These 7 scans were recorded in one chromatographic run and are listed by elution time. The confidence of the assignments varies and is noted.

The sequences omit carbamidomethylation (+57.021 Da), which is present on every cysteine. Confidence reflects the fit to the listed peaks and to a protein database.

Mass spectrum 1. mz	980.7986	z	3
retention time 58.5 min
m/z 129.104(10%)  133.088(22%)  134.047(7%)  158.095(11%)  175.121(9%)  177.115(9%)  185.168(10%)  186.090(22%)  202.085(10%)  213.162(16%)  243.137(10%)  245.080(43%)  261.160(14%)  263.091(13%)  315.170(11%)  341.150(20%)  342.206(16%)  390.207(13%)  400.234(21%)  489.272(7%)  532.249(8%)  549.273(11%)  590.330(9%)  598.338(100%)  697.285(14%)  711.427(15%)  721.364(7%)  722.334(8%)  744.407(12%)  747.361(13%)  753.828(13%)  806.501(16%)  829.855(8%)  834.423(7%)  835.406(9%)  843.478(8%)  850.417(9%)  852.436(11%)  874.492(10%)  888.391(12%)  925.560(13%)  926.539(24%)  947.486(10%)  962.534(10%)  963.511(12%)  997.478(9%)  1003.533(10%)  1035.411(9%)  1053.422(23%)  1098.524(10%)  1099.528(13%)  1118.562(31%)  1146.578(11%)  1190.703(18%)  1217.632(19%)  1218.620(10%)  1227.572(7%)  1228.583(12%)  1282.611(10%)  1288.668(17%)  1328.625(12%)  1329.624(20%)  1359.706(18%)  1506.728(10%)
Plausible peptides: {"FGNHM(+15.99)ADYTPDQLSTVAQSIKNELED via the M+1 peak": "90%"}
Modifications: oxidation on M5; Elemental formula: C125H191N33O47S; Matched intensity: 21%; Backbone bonds with an ion: 9 of 25
Explained peaks: 134.047 -> y_1; 245.080 -> y_2-H2O; 263.091 -> y_2; 341.150 -> int PDQ; 697.285 -> b_12(2+); 747.361 -> y_6; 753.828 -> b_13(2+); 888.391 -> b_16-H2O(2+); 947.486 -> y_8; 1035.411 -> b_9-H2O; 1053.422 -> b_9; 1146.578 -> y_10; 1282.611 -> b_23(2+)

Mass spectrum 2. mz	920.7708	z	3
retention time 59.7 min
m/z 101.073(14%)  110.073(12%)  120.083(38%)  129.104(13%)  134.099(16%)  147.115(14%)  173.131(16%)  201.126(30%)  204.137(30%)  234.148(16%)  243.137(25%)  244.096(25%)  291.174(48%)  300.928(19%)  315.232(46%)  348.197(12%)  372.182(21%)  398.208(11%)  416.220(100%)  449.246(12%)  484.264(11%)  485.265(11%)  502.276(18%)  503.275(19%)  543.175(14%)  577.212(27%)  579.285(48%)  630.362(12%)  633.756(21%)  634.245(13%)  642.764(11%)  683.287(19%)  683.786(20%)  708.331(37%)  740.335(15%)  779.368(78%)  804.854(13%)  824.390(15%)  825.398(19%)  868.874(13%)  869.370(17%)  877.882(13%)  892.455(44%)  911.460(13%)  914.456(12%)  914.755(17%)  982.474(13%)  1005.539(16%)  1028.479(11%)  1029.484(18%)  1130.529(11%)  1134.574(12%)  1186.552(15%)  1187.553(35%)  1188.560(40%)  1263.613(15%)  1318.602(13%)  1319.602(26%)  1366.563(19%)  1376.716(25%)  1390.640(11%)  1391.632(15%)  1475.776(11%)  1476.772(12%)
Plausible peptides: {"QDSNDEEDTHLVLEELLAEYPDGK via the M+1 peak": "99%"}
Modifications: none; Elemental formula: C117H179N29O48; Matched intensity: 59%; Backbone bonds with an ion: 13 of 23
Explained peaks: 101.073 -> a_1; 110.073 -> immonium H; 129.104 -> y_1-H2O; 147.115 -> y_1; 204.137 -> y_2; 243.137 -> int LE; 244.096 -> b_2; 372.182 -> int LEE; 398.208 -> y_4-H2O; 416.220 -> y_4; 485.265 -> int LEEL; 503.275 -> y_9(2+); 543.175 -> b_5-NH3; 577.212 -> b_10-H2O(2+); 579.285 -> y_5; 633.756 -> b_11-H2O(2+); 634.245 -> b_11-NH3(2+); 642.764 -> b_11(2+); 683.287 -> b_12-H2O(2+); 683.786 -> b_12-NH3(2+); 708.331 -> y_6; 740.335 -> b_13-NH3(2+); 779.368 -> y_7; 804.854 -> b_14-NH3(2+); 868.874 -> b_15-H2O(2+); 869.370 -> b_15-NH3(2+); 877.882 -> b_15(2+); 892.455 -> y_8; 914.755 -> p-NH3(3+); 1005.539 -> y_9; 1134.574 -> y_10; 1263.613 -> y_11; 1366.563 -> b_12-NH3; 1376.716 -> y_12; 1475.776 -> y_13; 1476.772 -> y_13 iso1

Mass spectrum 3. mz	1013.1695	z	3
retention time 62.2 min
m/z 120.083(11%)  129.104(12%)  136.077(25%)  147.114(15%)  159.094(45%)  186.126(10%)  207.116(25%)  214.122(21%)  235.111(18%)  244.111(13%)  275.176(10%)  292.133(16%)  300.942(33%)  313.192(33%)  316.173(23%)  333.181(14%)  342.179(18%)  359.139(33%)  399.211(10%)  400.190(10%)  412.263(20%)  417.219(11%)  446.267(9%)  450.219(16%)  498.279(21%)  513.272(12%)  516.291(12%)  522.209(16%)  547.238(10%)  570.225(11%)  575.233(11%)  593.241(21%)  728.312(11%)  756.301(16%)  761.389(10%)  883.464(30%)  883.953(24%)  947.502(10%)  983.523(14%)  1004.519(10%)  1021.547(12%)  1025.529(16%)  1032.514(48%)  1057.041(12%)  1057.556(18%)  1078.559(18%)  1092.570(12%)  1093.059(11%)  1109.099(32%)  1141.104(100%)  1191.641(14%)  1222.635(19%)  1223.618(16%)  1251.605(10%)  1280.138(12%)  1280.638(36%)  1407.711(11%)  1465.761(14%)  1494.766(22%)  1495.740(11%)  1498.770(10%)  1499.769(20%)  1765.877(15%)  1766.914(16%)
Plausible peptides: {"AYGWDYPAFTVPTAVAERFEETM(+15.99)IQK via the M+1 peak": "90%"}
Modifications: oxidation on M23; Elemental formula: C140H202N32O42S; Matched intensity: 49%; Backbone bonds with an ion: 12 of 25
Explained peaks: 120.083 -> immonium F; 129.104 -> y_1-H2O; 136.077 -> immonium Y; 147.114 -> y_1; 159.094 -> immonium W; 207.116 -> a_2; 235.111 -> b_2; 275.176 -> y_2; 292.133 -> b_3; 359.139 -> int GWD; 417.219 -> int PAFT; 516.291 -> int PAFTV; 575.233 -> b_5-H2O; 593.241 -> b_5; 728.312 -> a_6; 756.301 -> b_6; 883.464 -> y_15(2+); 983.523 -> y_17(2+); 1057.041 -> y_18(2+); 1092.570 -> y_19(2+); 1109.099 -> y_20-CH4SO(2+); 1141.104 -> y_20(2+); 1222.635 -> y_21(2+); 1251.605 -> b_22(2+); 1280.138 -> y_22(2+); 1280.638 -> y_22(2+) iso1; 1765.877 -> y_15

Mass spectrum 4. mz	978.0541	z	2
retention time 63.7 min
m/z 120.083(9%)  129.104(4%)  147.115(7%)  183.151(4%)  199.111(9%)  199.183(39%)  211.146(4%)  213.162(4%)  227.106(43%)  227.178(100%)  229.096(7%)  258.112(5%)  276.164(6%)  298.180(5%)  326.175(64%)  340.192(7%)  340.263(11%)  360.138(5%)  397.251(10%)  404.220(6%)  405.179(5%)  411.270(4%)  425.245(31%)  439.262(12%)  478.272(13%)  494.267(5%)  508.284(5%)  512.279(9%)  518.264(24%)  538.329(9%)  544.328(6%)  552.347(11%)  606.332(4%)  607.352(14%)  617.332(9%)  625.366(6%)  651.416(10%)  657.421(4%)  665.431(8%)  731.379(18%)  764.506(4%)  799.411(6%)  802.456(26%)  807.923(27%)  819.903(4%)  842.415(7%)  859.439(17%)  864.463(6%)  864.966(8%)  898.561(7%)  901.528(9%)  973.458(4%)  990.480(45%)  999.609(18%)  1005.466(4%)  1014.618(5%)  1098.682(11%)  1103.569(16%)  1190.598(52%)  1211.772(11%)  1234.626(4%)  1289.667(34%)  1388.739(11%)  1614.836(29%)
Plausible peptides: {"ILLPEVVSIMQNVNQEK via the M+1 peak": "99%"}
Modifications: none; Elemental formula: C86H148N22O27S; Matched intensity: 74%; Backbone bonds with an ion: 13 of 16
Explained peaks: 129.104 -> y_1-H2O; 147.115 -> y_1; 183.151 -> int LP-CO; 199.111 -> int PE-CO; 199.183 -> a_2; 211.146 -> int LP; 227.106 -> int PE; 227.178 -> b_2; 258.112 -> int QE; 326.175 -> int PEV; 340.192 -> int LPE; 340.263 -> b_3; 404.220 -> y_3; 425.245 -> int PEVV; 439.262 -> int LPEV; 512.279 -> int PEVVS; 518.264 -> y_4; 617.332 -> y_5; 625.366 -> int PEVVSI; 665.431 -> b_6; 731.379 -> y_6; 764.506 -> b_7; 799.411 -> y_14-NH3(2+); 807.923 -> y_14(2+); 842.415 -> y_7-NH3; 859.439 -> y_7; 864.463 -> y_15(2+); 864.966 -> y_15(2+) iso1; 973.458 -> y_8-NH3; 990.480 -> y_8; 1103.569 -> y_9; 1190.598 -> y_10; 1289.667 -> y_11; 1388.739 -> y_12; 1614.836 -> y_14

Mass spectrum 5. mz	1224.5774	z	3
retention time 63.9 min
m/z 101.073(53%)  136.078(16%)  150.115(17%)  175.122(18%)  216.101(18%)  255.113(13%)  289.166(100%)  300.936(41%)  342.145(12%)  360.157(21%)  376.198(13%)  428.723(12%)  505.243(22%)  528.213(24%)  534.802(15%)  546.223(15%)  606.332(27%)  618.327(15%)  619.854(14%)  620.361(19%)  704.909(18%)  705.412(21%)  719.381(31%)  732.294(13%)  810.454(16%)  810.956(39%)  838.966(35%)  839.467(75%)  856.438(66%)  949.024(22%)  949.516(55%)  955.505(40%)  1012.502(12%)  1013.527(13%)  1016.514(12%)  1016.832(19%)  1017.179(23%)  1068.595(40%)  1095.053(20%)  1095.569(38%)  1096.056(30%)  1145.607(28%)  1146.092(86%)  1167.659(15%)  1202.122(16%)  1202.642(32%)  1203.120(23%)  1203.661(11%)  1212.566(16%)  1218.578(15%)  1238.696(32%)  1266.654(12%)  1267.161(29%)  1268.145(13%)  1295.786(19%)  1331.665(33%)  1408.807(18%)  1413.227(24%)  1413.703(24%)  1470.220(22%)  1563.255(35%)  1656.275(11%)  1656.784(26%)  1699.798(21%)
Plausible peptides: {"GSQSGEGENYEEITYEGYGPN(+0.98)GIAVLVHTLTDNR via the M+1 peak": "85%", "anything else": "15%"}
Modifications: deamidation on N21; Elemental formula: C157H236N42O60; Matched intensity: 71%; Backbone bonds with an ion: 23 of 33
Explained peaks: 101.073 -> immonium Q; 136.078 -> immonium Y; 175.122 -> y_1; 216.101 -> int SQ; 255.113 -> b_3-H2O; 289.166 -> y_2; 342.145 -> b_4-H2O; 360.157 -> b_4; 428.723 -> y_7(2+); 505.243 -> y_4; 528.213 -> b_6-H2O; 534.802 -> y_9(2+); 546.223 -> b_6; 618.327 -> y_5; 619.854 -> y_11(2+); 620.361 -> y_11(2+) iso1; 704.909 -> y_13(2+); 705.412 -> y_13(2+) iso1; 719.381 -> y_6; 732.294 -> b_8; 810.956 -> y_15(2+); 839.467 -> y_16(2+); 856.438 -> y_7; 949.516 -> y_18(2+); 955.505 -> y_8; 1068.595 -> y_9; 1095.569 -> y_20(2+); 1146.092 -> y_21(2+); 1167.659 -> y_10; 1202.642 -> y_22(2+); 1218.578 -> p-NH3(3+); 1238.696 -> y_11; 1267.161 -> y_23(2+); 1331.665 -> y_24(2+); 1408.807 -> y_13; 1470.220 -> y_26(2+); 1563.255 -> y_28(2+); 1656.275 -> y_30(2+); 1656.784 -> y_30(2+) iso1; 1699.798 -> y_31(2+)

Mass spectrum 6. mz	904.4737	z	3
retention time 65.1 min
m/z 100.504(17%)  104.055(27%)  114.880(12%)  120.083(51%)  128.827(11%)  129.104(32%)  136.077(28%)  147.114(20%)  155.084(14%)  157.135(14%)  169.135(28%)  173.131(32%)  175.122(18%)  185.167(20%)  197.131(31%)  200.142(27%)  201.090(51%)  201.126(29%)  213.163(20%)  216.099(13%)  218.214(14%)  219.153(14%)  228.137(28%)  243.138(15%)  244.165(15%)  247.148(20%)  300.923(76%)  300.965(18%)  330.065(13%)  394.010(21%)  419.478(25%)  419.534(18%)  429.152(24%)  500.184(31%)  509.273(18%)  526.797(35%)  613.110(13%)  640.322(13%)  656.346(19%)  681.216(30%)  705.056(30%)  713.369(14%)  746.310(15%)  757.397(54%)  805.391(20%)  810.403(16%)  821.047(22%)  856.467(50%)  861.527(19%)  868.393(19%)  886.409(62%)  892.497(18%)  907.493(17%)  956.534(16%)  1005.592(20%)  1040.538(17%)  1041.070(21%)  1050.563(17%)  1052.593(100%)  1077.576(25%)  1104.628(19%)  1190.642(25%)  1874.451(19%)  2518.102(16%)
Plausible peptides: {"EAMDALDISLKEDVQPVVTFFQSK via the M+1 peak": "75%", "EAMDALDISLKEDVQ(+0.98)PVVTFFQSK": "10%"}
A deamidated peptide is hard to tell from a heavier isotope of the unmodified one.
Explained peaks for the first candidate: 104.055 -> immonium M; 120.083 -> immonium F; 129.104 -> y_1-H2O; 147.114 -> y_1; 201.090 -> b_2; 429.152 -> b_4-H2O; 500.184 -> b_5-H2O; 509.273 -> y_4; 526.797 -> y_9(2+); 656.346 -> y_5; 746.310 -> b_7; 757.397 -> y_6; 856.467 -> y_7; 1052.593 -> y_9

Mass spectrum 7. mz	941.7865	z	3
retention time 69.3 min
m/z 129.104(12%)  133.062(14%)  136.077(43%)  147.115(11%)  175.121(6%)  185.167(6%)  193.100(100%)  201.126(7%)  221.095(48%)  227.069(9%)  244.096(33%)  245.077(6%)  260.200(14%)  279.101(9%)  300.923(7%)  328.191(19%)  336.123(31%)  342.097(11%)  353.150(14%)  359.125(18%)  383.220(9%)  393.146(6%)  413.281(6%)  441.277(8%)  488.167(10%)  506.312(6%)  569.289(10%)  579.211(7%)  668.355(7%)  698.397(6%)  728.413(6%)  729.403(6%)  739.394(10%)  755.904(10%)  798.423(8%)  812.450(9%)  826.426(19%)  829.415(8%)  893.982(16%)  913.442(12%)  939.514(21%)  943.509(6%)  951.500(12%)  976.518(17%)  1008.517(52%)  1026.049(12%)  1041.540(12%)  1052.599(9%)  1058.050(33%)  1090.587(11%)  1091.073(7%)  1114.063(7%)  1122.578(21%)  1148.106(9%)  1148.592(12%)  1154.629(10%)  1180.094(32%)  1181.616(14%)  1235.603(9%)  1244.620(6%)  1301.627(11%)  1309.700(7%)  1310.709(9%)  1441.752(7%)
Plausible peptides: {"GYDQDEVNDYLDQIIKDYEM(+15.99)VLK via the M+1 peak": "99%"}
Modifications: oxidation on M20; Elemental formula: C124H188N28O45S; Matched intensity: 68%; Backbone bonds with an ion: 18 of 22
Explained peaks: 129.104 -> y_1-H2O; 136.077 -> immonium Y; 147.115 -> y_1; 193.100 -> a_2; 221.095 -> b_2; 244.096 -> int DQ; 260.200 -> y_2; 279.101 -> int YD; 336.123 -> b_3; 359.125 -> int DQD; 393.146 -> int NDY; 488.167 -> int DQDE; 506.312 -> y_4; 579.211 -> b_5; 698.397 -> y_11(2+); 755.904 -> y_12(2+); 798.423 -> y_6; 812.450 -> y_13(2+); 893.982 -> y_14(2+); 913.442 -> y_7; 951.500 -> y_15(2+); 976.518 -> y_16-CH4SO(2+); 1008.517 -> y_16(2+); 1026.049 -> y_17-CH4SO(2+); 1041.540 -> y_8; 1058.050 -> y_17(2+); 1114.063 -> y_18-NH3(2+); 1122.578 -> y_18(2+); 1154.629 -> y_9; 1180.094 -> y_19(2+); 1235.603 -> y_20-NH3(2+); 1301.627 -> y_21(2+)

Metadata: The sample: material: bacterial cells; medium: meat simulation medium; time: exponential growth phase. Digest: trypsin. The measurements used Q Exactive HF-X as the mass spectrometer and HCD for fragmentation.